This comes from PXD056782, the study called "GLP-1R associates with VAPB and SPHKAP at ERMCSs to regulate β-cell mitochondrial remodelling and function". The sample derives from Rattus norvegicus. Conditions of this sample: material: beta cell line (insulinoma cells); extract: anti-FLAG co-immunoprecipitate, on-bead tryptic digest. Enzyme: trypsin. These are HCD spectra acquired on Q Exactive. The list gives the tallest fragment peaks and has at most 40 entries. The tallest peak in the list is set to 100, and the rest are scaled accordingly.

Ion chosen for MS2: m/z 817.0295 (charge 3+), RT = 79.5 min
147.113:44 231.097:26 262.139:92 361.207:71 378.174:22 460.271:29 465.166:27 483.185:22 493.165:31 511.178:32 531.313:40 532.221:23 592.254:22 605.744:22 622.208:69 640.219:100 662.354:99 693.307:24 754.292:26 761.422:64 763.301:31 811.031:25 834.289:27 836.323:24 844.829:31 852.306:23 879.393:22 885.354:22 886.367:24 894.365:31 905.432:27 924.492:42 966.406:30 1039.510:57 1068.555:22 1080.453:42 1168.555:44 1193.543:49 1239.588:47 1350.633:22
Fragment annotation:
y1: 147.113
y2: 262.139
y3: 361.207
y4: 460.271
y5: 531.313
y6: 662.354
y7: 761.422
y8: 924.492
y9: 1039.510
y10: 1168.555
y11: 1239.588
y16++: 905.432
b4: 511.178
b5: 640.219
b7: 852.306
b10++: 605.744
b13++: 763.301
b14++: 844.829
b15++: 894.365
y12-H2O: 1350.633
b4-H2O: 493.165
b5-H2O: 622.208
b7-H2O: 834.289
b9-H2O++: 532.221
b13-H2O++: 754.292
b14-NH3++: 836.323
b15-H2O++: 885.354
a2: 231.097
a4: 483.185
precursor-H2O+++: 811.031
Top hit: EEDHEPDKTEAEDYVMAVVDK 0.99
PTMs: none
Chemical formula: C103H157N25O42S
Calculated monoisotopic mass: 2448.0639 Da
Intensity explained: 81%
Backbone bonds with an ion: 14 of 20
Protein match: Microtubule-associated protein 1B (Map1b, P15205)
Residues: 1025-1045
Taxon: Rattus norvegicus